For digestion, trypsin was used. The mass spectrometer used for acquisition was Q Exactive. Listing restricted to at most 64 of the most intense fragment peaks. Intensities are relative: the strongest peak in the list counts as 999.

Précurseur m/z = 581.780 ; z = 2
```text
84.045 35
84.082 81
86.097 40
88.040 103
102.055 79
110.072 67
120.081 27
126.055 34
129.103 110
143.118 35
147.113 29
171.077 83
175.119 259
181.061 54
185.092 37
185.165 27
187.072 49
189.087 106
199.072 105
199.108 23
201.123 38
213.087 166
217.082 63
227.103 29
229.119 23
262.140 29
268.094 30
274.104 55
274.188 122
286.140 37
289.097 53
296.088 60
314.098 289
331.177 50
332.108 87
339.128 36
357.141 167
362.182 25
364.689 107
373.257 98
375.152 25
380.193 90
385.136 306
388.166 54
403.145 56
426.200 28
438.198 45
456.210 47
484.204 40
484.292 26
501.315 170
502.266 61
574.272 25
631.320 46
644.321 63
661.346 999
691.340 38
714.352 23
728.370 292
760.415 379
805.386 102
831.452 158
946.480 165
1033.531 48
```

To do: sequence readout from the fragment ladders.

The precursor at m/z 581.780 with charge 2+ has a neutral mass of 1161.545 Da.

Start at 19.018 (water plus a proton) and follow the y series from the C-terminus:
y1 175.119: +156.101 = R
y2 274.188: +99.069 = V
y3 373.257: +99.069 = V
y4 501.315: +128.058 = Q
y5 661.346: +160.031 = C(+57.02)
y6 760.415: +99.069 = V
y7 831.452: +71.037 = A
y8 946.480: +115.028 = D
Beyond the last y ion, up to the whole peptide (MH+): 216.07 = possibly D + T, or E + S (order not shown)

Starting from a proton (1.007), the b series reads from the N-terminus:
b2 217.082: +216.075 = possibly D + T, or E + S (order not shown)
b3 332.108: +115.026 = D
b4 403.145: +71.037 = A

Reading, N- to C-terminus: <gap 216.075>DAVC[+57.0215]QVVR (unresolved stretches are given as masses).

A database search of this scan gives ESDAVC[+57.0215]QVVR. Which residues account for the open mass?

- ES: calculated 216.075, observed 216.075
Whole peptide: calculated 1161.545 Da, measured 1161.545.

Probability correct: 99%
Peaks accounted for: 84.05 immonium E-H2O; 88.04 immonium D; 102.06 a1; 175.12 y1; 187.07 internal DA; 189.09 a2; 199.07 b2-H2O; 217.08 b2; 274.10 internal SDA; 274.19 y2; 286.14 internal DAV; 289.10 internal C[+57.0215]Q; 314.10 b3-H2O; 331.18 y5^2+; 332.11 b3; 373.26 y3; 375.15 a4; 385.14 b4-H2O; 388.17 internal VC[+57.0215]Q; 403.15 b4; 484.20 b5-H2O; 484.29 y4-NH3; 501.32 y4; 644.32 y5-NH3; 661.35 y5; 760.42 y6; 831.45 y7; 946.48 y8
Likely also present: ELHPDVNPDPEAQQR (3+, m/z 582.28): 380.19 b3; 631.32 y5; 691.34 b6; 728.37 y6; 805.39 b7